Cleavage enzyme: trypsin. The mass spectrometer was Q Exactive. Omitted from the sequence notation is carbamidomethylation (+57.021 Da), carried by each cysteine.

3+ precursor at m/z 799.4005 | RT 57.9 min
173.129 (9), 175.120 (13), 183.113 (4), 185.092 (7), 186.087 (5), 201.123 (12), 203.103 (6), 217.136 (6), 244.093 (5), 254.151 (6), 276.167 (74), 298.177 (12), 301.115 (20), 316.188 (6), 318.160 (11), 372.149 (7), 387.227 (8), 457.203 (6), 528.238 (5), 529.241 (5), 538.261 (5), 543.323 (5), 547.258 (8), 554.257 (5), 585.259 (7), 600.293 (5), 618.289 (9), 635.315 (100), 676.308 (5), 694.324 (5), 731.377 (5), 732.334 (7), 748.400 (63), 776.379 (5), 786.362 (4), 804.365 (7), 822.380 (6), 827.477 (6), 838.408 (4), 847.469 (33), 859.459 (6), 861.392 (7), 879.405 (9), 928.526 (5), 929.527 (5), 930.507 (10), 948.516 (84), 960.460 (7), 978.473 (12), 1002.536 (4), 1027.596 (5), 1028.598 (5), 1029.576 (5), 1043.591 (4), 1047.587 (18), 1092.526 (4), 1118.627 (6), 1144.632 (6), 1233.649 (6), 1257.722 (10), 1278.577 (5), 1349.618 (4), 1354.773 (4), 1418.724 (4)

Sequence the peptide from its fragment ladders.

Neutral precursor mass: 2395.180 Da, from m/z 799.4005 at charge 3+.

From a start of water plus a proton (19.018), the y ions read from the C-terminal end:
y1 175.120: +156.102 = R
y2 276.167: +101.047 = T
y4 538.261: +262.094 = a gap (could be D + F, or M + M, in either order)
y5 635.315: +97.054 = P
y6 748.400: +113.085 = L/I
y7 847.469: +99.069 = V
y8 948.516: +101.047 = T
y9 1047.587: +99.071 = V
y10 1118.627: +71.040 = A
y11 1233.649: +115.022 = D
y 1418.724: +185.075 = a gap (could be A + N, or G + Q, in either order)
How far from the last y ion to MH+? 977.46 = residues not identified by this step

Here is the b series, read from the N-terminus and starting from a proton (1.007):
b2 203.103: +202.096 = a gap (could be A + M, or T + T, in either order)
b3 316.188: +113.085 = L/I
b4 387.227: +71.039 = A
b5 547.258: +160.031 = C(+57.02)
b6 694.324: +147.066 = F
b 822.380: +128.056 = a gap (could be Q, or A + G, in either order)
b 879.405: +57.025 = G
b 978.473: +99.068 = V
b 1092.526: +114.053 = perhaps N, or G + G
b 1278.577: +186.051 = a gap (could be A + D, or E + G, in either order)
b 1349.618: +71.041 = A

The complement of y 1233.649 lies 71.02 from b 1092.526: A

These singly charged ions give only part of the sequence: {202.096}LACF{128.056}GV{114.053}ADAVTVLP{262.094}TR. Leu and Ile weigh the same, so both are written L.

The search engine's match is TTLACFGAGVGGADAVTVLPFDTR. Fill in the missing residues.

202.096 = TT (calculated 202.095)
128.056 = GA (calculated 128.059)
114.053 = GG (calculated 114.043)
262.094 = FD (calculated 262.095)
Peptide mass: 2395.184 Da (calculated).

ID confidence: 99%
Peaks accounted for: 635.315: y5, 948.516: y8, 276.167: y2, 748.400: y6, 847.469: y7, 301.115: GGAD internal, 1047.587: y9, 175.120: y1, 298.177: b3-H2O, 201.123: VT internal, 978.473: b10, 318.160: y5++, 930.507: y8-H2O, 173.129: VT-CO internal, 618.289: y5-NH3, 879.405: b9, 547.258: b5, 387.227: b4, 960.460: b10-H2O, 861.392: b9-H2O, 804.365: b8-H2O, 185.092: b2-H2O, 822.380: b8, 203.103: b2, 1118.627: y10, 316.188: b3, 1233.649: y11, 676.308: b6-H2O, 244.093: GAD internal, 1278.577: b14, 731.377: y6-NH3, 538.261: y4, 529.241: b5-H2O, 694.324: b6, 186.087: GAG internal, 1029.576: y9-H2O, 183.113: VT-H2O internal, 1418.724: y14, 1349.618: b15, 1092.526: b12
Looks chimeric with: AALEGLAGDGVVQSVVTGNLPSLAR/3 at m/z 798.77, with 543.323: y5, 827.477: y8, 928.526: y9, 1027.596: y10